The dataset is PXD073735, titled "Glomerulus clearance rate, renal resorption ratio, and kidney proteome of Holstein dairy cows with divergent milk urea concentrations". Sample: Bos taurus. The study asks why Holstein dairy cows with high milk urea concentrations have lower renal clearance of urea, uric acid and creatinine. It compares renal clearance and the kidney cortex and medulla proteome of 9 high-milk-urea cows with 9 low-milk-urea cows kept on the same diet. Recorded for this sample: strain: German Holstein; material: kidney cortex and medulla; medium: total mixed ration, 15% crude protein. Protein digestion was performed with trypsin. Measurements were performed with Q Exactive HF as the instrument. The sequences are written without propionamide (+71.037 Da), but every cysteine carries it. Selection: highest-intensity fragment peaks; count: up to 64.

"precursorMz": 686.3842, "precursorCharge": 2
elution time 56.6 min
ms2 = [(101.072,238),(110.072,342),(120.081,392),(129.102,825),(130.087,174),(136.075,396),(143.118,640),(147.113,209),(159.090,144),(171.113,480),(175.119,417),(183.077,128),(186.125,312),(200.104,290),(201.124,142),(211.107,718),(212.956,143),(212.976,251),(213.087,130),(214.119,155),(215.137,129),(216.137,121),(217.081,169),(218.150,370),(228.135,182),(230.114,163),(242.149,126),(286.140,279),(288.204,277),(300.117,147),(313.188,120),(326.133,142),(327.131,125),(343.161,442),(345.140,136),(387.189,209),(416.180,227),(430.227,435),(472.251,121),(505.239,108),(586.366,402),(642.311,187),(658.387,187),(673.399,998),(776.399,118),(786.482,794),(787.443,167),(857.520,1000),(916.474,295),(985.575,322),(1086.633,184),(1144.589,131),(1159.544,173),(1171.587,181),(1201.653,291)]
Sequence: AVN[+0.9840]TQALSGAGILR
Posterior probability: 99%
PTMs: deamidation on N3; Elemental formula: C58H102N18O20; Theoretical neutral mass: 1370.7518 Da; Intensity explained: 45%; Backbone bonds with an ion: 9 of 13; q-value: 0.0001; Species: Bos taurus; Observed mass: 1370.754 Da; Order not shown by the fragments: A1-V2, G9-I12
Fragment annotation:
  101.072 Imm-Q
  143.118 a_2
  171.113 b_2
  175.119 y_1
  242.149 int AGI
  286.140 b_3
  288.204 y_2
  313.188 int QAL
  327.131 int N[+0.9840]TQ-H2O
  345.140 int N[+0.9840]TQ
  387.189 b_4
  416.180 int N[+0.9840]TQA
  586.366 y_6
  673.399 y_7
  786.482 y_8
  857.520 y_9
  985.575 y_10
  1086.633 y_11
  1201.653 y_12